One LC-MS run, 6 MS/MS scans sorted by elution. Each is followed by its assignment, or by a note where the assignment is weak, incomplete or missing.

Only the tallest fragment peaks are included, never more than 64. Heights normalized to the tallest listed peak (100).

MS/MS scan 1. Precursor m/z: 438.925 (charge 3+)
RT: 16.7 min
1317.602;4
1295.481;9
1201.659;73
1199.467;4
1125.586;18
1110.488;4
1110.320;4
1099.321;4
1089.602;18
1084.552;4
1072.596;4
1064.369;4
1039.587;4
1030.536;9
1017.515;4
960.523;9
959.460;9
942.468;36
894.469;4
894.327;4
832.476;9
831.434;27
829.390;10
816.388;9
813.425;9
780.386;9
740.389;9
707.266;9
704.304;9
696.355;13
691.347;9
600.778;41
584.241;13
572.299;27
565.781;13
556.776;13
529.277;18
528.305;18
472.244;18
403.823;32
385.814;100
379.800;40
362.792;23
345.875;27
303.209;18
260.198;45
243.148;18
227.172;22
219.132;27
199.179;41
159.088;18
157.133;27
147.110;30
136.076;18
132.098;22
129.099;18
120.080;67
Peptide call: not identified
Measured neutral mass: 1313.753 Da

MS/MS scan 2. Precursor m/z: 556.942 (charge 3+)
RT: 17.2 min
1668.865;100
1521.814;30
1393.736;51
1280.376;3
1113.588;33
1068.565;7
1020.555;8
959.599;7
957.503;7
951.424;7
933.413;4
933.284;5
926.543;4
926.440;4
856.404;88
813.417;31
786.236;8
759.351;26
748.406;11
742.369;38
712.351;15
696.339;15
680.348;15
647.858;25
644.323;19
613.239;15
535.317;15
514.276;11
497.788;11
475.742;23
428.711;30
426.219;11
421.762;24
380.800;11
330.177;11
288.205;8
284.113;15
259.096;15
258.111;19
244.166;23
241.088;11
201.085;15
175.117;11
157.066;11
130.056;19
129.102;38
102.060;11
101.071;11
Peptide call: GKEQVAEAPDAEAEPK
Assignment confidence: 90%
Bonds covered: 5 of 15
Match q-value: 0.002
Measured neutral mass: 1667.804 Da
Labelled peaks:
1668.865;100 (unassigned)
1521.814;30 (unassigned)
1393.736;51 (unassigned)
1280.376;3 (unassigned)
1113.588;33 (unassigned)
1068.565;7 (unassigned)
1020.555;8 (unassigned)
959.599;7 (unassigned)
957.503;7 (unassigned)
951.424;7 (unassigned)
933.413;4 (unassigned)
933.284;5 (unassigned)
926.543;4 (unassigned)
926.440;4 (unassigned)
856.404;88 (y(8))
813.417;31 (b(8))
786.236;8 (unassigned)
759.351;26 (y(7))
748.406;11 (unassigned)
742.369;38 (b(7))
712.351;15 (unassigned)
696.339;15 (unassigned)
680.348;15 (unassigned)
647.858;25 (unassigned)
644.323;19 (y(6))
613.239;15 (unassigned)
535.317;15 (unassigned)
514.276;11 (unassigned)
497.788;11 (unassigned)
475.742;23 (unassigned)
428.711;30 (y(8)²⁺)
426.219;11 (unassigned)
421.762;24 (unassigned)
380.800;11 (unassigned)
330.177;11 (unassigned)
288.205;8 (unassigned)
284.113;15 (unassigned)
259.096;15 (unassigned)
258.111;19 (unassigned)
244.166;23 (y(2))
241.088;11 (unassigned)
201.085;15 (unassigned)
175.117;11 (unassigned)
157.066;11 (unassigned)
130.056;19 (unassigned)
129.102;38 (y(1)-H2O)
102.060;11 (unassigned)
101.071;11 (Imm-Q)

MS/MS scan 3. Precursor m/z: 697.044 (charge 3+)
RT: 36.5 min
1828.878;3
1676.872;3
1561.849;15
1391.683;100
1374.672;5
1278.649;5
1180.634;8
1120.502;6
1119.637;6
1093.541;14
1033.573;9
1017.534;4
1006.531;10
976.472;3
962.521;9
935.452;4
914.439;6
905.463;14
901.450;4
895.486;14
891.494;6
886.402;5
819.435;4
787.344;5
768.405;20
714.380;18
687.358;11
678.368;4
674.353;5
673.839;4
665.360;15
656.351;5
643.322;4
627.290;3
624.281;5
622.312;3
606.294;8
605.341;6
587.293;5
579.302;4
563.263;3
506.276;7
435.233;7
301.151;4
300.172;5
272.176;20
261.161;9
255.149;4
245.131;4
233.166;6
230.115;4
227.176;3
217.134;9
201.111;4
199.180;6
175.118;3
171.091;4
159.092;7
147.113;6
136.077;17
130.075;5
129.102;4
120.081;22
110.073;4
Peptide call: WILDPEDRDAVLAHVALR
Assignment confidence: 75%
Measured neutral mass: 2088.110 Da
Labelled peaks:
1828.878;3 (unassigned)
1676.872;3 (y(15))
1561.849;15 (y(14))
1391.683;100 (unassigned)
1374.672;5 (unassigned)
1278.649;5 (unassigned)
1180.634;8 (unassigned)
1120.502;6 (unassigned)
1119.637;6 (unassigned)
1093.541;14 (unassigned)
1033.573;9 (unassigned)
1017.534;4 (unassigned)
1006.531;10 (unassigned)
976.472;3 (unassigned)
962.521;9 (unassigned)
935.452;4 (unassigned)
914.439;6 (unassigned)
905.463;14 (unassigned)
901.450;4 (unassigned)
895.486;14 (y(16)²⁺)
891.494;6 (unassigned)
886.402;5 (unassigned)
819.435;4 (unassigned)
787.344;5 (unassigned)
768.405;20 (unassigned)
714.380;18 (unassigned)
687.358;11 (unassigned)
678.368;4 (unassigned)
674.353;5 (unassigned)
673.839;4 (unassigned)
665.360;15 (unassigned)
656.351;5 (unassigned)
643.322;4 (unassigned)
627.290;3 (unassigned)
624.281;5 (unassigned)
622.312;3 (unassigned)
606.294;8 (b(10)²⁺)
605.341;6 (unassigned)
587.293;5 (unassigned)
579.302;4 (unassigned)
563.263;3 (unassigned)
506.276;7 (unassigned)
435.233;7 (unassigned)
301.151;4 (unassigned)
300.172;5 (b(2))
272.176;20 (a(2))
261.161;9 (unassigned)
255.149;4 (unassigned)
245.131;4 (unassigned)
233.166;6 (unassigned)
230.115;4 (unassigned)
227.176;3 (unassigned)
217.134;9 (unassigned)
201.111;4 (unassigned)
199.180;6 (unassigned)
175.118;3 (y(1))
171.091;4 (unassigned)
159.092;7 (Imm-W)
147.113;6 (unassigned)
136.077;17 (unassigned)
130.075;5 (unassigned)
129.102;4 (unassigned)
120.081;22 (unassigned)
110.073;4 (Imm-H)

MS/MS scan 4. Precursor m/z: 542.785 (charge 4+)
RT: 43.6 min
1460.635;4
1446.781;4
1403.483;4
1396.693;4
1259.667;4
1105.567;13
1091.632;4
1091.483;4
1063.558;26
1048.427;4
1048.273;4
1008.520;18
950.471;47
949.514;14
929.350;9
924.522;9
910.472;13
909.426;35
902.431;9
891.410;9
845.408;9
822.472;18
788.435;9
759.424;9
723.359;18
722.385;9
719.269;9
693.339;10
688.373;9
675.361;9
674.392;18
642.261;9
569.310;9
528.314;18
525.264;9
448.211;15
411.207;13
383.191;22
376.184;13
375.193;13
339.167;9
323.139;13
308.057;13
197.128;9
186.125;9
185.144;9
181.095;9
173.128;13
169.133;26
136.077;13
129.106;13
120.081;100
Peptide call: no reliable match
Measured neutral mass: 2167.111 Da

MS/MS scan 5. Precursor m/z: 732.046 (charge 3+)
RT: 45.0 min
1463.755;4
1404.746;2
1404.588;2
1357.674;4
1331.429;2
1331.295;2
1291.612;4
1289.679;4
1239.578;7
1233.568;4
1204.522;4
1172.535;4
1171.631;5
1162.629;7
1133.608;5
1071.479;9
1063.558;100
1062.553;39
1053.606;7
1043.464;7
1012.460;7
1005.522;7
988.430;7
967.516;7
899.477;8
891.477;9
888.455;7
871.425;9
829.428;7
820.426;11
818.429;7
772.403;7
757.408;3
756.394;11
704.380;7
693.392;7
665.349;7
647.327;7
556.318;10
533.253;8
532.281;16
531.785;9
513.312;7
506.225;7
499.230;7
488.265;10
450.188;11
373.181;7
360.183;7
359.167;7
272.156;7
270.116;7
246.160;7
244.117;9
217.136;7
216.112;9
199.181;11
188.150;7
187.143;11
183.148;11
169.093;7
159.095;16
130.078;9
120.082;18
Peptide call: TLGGGAVFSGWVPFNSTIIDR
Assignment confidence: 55%
Measured neutral mass: 2193.116 Da
Labelled peaks:
1463.755;4 (unassigned)
1404.746;2 (y(12))
1404.588;2 (unassigned)
1357.674;4 (unassigned)
1331.429;2 (unassigned)
1331.295;2 (unassigned)
1291.612;4 (unassigned)
1289.679;4 (unassigned)
1239.578;7 (unassigned)
1233.568;4 (unassigned)
1204.522;4 (unassigned)
1172.535;4 (unassigned)
1171.631;5 (unassigned)
1162.629;7 (unassigned)
1133.608;5 (unassigned)
1071.479;9 (unassigned)
1063.558;100 (unassigned)
1062.553;39 (y(9))
1053.606;7 (unassigned)
1043.464;7 (unassigned)
1012.460;7 (unassigned)
1005.522;7 (unassigned)
988.430;7 (unassigned)
967.516;7 (unassigned)
899.477;8 (unassigned)
891.477;9 (unassigned)
888.455;7 (unassigned)
871.425;9 (unassigned)
829.428;7 (b(10)-H2O)
820.426;11 (unassigned)
818.429;7 (y(7))
772.403;7 (b(9)-H2O)
757.408;3 (unassigned)
756.394;11 (unassigned)
704.380;7 (y(6))
693.392;7 (unassigned)
665.349;7 (y(11)-H2O²⁺)
647.327;7 (unassigned)
556.318;10 (b(7))
533.253;8 (unassigned)
532.281;16 (unassigned)
531.785;9 (y(9)²⁺)
513.312;7 (unassigned)
506.225;7 (unassigned)
499.230;7 (unassigned)
488.265;10 (unassigned)
450.188;11 (unassigned)
373.181;7 (unassigned)
360.183;7 (unassigned)
359.167;7 (int. PFN)
272.156;7 (b(3))
270.116;7 (unassigned)
246.160;7 (unassigned)
244.117;9 (unassigned)
217.136;7 (unassigned)
216.112;9 (unassigned)
199.181;11 (unassigned)
188.150;7 (unassigned)
187.143;11 (a(2))
183.148;11 (unassigned)
169.093;7 (unassigned)
159.095;16 (unassigned)
130.078;9 (unassigned)
120.082;18 (Imm-F)

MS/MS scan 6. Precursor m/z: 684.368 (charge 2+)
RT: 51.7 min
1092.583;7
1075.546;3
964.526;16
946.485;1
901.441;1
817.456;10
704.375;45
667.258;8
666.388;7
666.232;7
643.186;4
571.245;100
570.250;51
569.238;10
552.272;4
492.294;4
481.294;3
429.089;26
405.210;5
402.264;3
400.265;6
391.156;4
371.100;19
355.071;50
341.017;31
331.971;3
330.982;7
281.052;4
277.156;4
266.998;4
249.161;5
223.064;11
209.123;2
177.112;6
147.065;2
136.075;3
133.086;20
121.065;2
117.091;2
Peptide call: not identified
Measured neutral mass: 1366.721 Da

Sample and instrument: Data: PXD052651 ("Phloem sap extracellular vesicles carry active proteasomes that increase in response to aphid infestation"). The sample material stems from Cucumis melo var. momordica. Sample details: material: phloem sap extracellular vesicles. Proteolytic enzyme: trypsin. What were the spectra measured on? TripleTOF 5600.